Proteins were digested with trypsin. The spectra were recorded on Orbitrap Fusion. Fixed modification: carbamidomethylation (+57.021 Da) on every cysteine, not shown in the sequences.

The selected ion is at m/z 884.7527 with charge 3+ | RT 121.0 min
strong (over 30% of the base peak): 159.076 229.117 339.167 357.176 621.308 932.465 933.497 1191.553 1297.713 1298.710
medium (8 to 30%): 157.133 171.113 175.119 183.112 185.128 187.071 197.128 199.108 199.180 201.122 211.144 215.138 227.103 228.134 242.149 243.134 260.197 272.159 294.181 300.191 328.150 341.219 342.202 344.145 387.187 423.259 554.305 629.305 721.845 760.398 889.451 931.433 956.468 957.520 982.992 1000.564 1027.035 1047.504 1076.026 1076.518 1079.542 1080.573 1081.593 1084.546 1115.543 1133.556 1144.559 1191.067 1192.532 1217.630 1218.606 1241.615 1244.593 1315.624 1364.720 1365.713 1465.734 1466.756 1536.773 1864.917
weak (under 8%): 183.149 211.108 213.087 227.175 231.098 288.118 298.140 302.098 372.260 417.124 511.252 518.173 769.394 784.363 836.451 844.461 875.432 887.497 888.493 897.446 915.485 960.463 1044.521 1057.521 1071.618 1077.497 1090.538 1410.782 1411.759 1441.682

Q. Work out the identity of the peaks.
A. y9 (933.497) | y17²⁺ (932.465) | b2 (159.076) | internal GLAD (357.176) | y3 (423.259) | y10 (1080.573) | y18²⁺ (982.992) | y11 (1217.630) | b3 (272.159) | y21²⁺ (1133.556) | internal IDD (344.145) | y22²⁺ (1191.067) | y2 (260.197) | y20²⁺ (1076.026) | internal GGL (228.134) | y12+i (1365.713) | y19²⁺ (1047.504) | y14 (1536.773) | y12 (1364.720) | internal GLA (242.149) | y13 (1465.734) | internal ETP (328.150) | b4 (387.187) | internal PGGLAD (511.252) | internal DDGE (417.124) | internal GET (288.118) | y9-H2O (915.485) | y8 (836.451) | y16-NH3²⁺ (875.432) | internal DGE (302.098)

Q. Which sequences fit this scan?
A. SAIDDGETPTEATFHFPGGLADYLK, firm, 99%

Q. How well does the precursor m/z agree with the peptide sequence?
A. The calculated m/z equals 884.7537; accordingly, the error equals -1.1 ppm.